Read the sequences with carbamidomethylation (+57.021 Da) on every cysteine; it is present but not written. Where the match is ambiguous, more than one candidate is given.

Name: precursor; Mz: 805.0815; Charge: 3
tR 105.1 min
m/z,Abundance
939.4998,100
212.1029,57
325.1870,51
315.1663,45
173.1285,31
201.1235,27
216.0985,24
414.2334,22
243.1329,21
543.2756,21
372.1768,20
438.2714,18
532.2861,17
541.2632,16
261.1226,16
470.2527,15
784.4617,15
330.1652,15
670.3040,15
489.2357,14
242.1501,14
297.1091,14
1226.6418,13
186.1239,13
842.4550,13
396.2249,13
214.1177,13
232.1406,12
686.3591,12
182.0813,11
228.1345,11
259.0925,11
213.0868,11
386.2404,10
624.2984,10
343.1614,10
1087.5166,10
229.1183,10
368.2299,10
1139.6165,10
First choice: SLNVEPDGTGLTCTLAPNILSQL
How sure: uncertain, 60%
Not ruled out: other, uncertain, 40%
Ions assigned:
ion	m/z
a(2)	173.13
b(2)	201.12
internal-GTG	216.10
y(2)-H2O	242.15
y(2)-NH3	243.13
b(3)	315.17
internal-PNI	325.19
y(3)-NH3	330.17
internal-NVE	343.16
a(4)	386.24
b(4)-H2O	396.22
b(4)	414.23
internal-PNIL	438.27
internal-PDGTGL	541.26
b(5)	543.28
y(7)	784.46

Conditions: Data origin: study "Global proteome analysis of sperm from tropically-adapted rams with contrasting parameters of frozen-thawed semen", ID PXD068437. This one is from Ovis aries. Label-free shotgun proteomics of sperm from tropically adapted hair rams classified as high or low semen freezability based on the loss of post-thaw motility. Each ram contributed two pooled sperm samples, from odd- and even-numbered collection days, each run in technical duplicate. The aim was to find proteins linked to sperm cryotolerance. Washed sperm lysed in urea buffer, acetone-precipitated, reduced with DTT, alkylated with iodoacetamide, trypsin digested, C18 desalted; nano-UHPLC C18 with 170 min gradient, Q Exactive Plus, positive-mode DDA top-20 HCD, technical duplicates. Experimental condition: strain: hair sheep. Digestion: trypsin. Mass spectrometer: Q Exactive Plus.